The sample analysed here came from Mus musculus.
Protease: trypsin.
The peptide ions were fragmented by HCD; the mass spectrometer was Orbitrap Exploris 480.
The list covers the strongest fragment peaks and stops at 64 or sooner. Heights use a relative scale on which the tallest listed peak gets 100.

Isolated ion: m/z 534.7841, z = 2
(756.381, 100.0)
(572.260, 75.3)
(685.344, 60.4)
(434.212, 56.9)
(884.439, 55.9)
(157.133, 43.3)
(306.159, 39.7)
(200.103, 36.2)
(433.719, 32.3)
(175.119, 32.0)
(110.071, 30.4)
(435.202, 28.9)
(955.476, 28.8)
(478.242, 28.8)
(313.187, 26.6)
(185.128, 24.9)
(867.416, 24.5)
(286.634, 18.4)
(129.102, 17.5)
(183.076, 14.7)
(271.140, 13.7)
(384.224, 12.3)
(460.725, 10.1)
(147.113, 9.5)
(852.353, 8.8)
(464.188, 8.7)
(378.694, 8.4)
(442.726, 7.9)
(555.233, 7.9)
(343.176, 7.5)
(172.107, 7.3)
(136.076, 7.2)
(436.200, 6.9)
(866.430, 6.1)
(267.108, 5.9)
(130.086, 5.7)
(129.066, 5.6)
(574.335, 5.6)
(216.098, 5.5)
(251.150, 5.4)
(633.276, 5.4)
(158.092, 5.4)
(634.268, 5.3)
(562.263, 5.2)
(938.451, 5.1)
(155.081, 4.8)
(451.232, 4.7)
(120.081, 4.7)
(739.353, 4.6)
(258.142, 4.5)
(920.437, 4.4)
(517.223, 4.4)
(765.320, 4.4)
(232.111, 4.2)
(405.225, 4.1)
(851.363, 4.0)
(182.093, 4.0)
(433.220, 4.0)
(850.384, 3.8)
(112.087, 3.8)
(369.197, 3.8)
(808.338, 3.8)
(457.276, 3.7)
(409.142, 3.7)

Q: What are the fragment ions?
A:
110.071 Imm-H
112.087 Imm-R-NH3
157.133 a2
158.092 y1-NH3
172.107 int. AQ-CO
175.119 y1
185.128 b2
200.103 int. AQ
251.150 int. LH
267.108 int. HE
271.140 int. AQA
286.634 y4(2+)
306.159 y2
313.187 b3
343.176 y5(2+)
378.694 y6(2+)
384.224 b4
433.719 y7-H2O(2+)
434.212 y7-NH3(2+)
435.202 y3
442.726 y7(2+)
451.232 int. ALHE
478.242 y8(2+)
555.233 y4-NH3
572.260 y4
685.344 y5
739.353 y6-NH3
756.381 y6
866.430 y7-H2O
867.416 y7-NH3
884.439 y7
938.451 y8-NH3
955.476 y8

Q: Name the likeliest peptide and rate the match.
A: LAQALHEMR
Match confidence: firm, 99%

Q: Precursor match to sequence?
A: Using the theoretical m/z of 534.7846, one obtains an error of -0.9 ppm.

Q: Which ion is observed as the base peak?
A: At m/z 756.381 the ion is y6, which denotes the last 6 residues (ALHEMR), charge 1+.

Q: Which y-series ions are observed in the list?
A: y1, y2, y3, y4, y5, y6, y7 and y8.

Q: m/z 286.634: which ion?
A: The signal at m/z 286.634 is annotated y4(2+): the last 4 residues (HEMR), charge 2+.